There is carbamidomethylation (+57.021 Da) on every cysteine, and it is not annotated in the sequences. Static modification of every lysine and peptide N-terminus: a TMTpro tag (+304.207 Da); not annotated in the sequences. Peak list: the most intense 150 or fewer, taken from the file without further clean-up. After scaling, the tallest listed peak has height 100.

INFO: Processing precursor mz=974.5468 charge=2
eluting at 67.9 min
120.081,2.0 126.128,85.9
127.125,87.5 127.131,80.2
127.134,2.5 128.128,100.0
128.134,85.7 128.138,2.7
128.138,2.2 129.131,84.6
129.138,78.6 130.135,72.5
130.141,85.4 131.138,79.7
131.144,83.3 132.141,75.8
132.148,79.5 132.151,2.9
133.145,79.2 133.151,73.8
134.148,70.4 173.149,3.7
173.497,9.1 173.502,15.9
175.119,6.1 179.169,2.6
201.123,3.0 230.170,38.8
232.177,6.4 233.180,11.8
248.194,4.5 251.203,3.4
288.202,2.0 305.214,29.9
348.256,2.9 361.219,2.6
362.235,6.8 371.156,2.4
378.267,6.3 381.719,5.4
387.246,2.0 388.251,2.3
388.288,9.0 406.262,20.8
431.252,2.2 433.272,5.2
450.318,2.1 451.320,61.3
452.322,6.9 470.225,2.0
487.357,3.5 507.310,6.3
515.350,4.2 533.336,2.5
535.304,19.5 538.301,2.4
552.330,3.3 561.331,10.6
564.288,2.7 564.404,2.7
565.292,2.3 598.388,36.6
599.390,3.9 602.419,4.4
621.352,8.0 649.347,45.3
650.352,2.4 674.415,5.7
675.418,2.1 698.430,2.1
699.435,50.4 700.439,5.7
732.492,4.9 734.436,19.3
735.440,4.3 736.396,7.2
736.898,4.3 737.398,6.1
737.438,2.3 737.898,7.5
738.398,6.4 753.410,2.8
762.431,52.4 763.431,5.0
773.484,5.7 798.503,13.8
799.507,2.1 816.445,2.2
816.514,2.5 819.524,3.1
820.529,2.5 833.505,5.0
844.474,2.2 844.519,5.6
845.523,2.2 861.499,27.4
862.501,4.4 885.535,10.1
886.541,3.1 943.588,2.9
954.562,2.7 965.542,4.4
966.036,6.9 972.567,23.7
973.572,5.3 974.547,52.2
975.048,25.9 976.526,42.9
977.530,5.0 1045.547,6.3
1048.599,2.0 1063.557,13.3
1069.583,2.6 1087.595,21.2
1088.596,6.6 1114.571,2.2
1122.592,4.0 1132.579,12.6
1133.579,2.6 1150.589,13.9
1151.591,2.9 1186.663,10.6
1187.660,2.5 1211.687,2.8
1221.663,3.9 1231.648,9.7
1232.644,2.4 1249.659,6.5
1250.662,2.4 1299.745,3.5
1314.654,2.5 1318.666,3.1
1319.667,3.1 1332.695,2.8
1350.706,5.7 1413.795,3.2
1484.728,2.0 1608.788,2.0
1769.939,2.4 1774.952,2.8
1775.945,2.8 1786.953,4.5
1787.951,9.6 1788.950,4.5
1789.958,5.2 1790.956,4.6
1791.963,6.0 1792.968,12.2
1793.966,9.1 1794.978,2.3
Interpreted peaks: y1 451.320; y2 598.388; y3 699.435; y4 798.503; y5 885.535; y6 972.567; y7 1087.595; y8 1186.663; y9 1299.745; y10 1413.795; b1 406.262; b2 535.304; b3 649.347; b4 762.431; b5 861.499; b6 976.526; b7 1063.557; b8 1150.589; b9 1249.659; b10 1350.706; y6-H2O 954.562; y7-H2O 1069.583; b5-NH3 844.474; b7-H2O 1045.547; b8-H2O 1132.579; b9-H2O 1231.648; b10-H2O 1332.695; a1 378.267; a2 507.310; a3 621.352; a4 734.436; a5 833.505; a8 1122.592; a9 1221.663; p-H2O²⁺ 965.542; p-NH3²⁺ 966.036; p²⁺ 974.547; internal VT 201.123; immonium F 120.081; whole tag 305.214; reporter 126.128; reporter 127.125; reporter 127.131; reporter 127.134; reporter 128.128; reporter 128.134; reporter 128.138; reporter 128.138; reporter 129.131; reporter 129.138; reporter 130.135; reporter 130.141; reporter 131.138; reporter 131.144; reporter 132.141; reporter 132.148; reporter 132.151; reporter 133.145; reporter 133.151; reporter 134.148; y1 iso1 452.322; y2 iso1 599.390; b3 iso1 650.352; y3 iso1 700.439; a4 iso1 735.440; b4 iso1 763.431; y4 iso1 799.507; b5 iso1 862.501; y5 iso1 886.541; y6 iso1 973.572; p²⁺ iso1 975.048; b6 iso1 977.530; y7 iso1 1088.596; b8-H2O iso1 1133.579; b8 iso1 1151.591; y8 iso1 1187.660; b9-H2O iso1 1232.644; b9 iso1 1250.662
Leading candidate: TENLVDSSVTFK [0.99]
Mods: only the fixed ones | Elemental formula: C74[13C]14H144N16[15N]4O28 | Monoisotopic mass: 1947.0810 Da | Residues whose order the peaks leave open: none

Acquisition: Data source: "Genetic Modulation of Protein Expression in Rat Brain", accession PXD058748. Sampled organism(s): Rattus norvegicus. Recorded for this sample: material: whole brain. Digestion was done with trypsin. The instrument was Orbitrap Fusion, and the fragmentation method was HCD.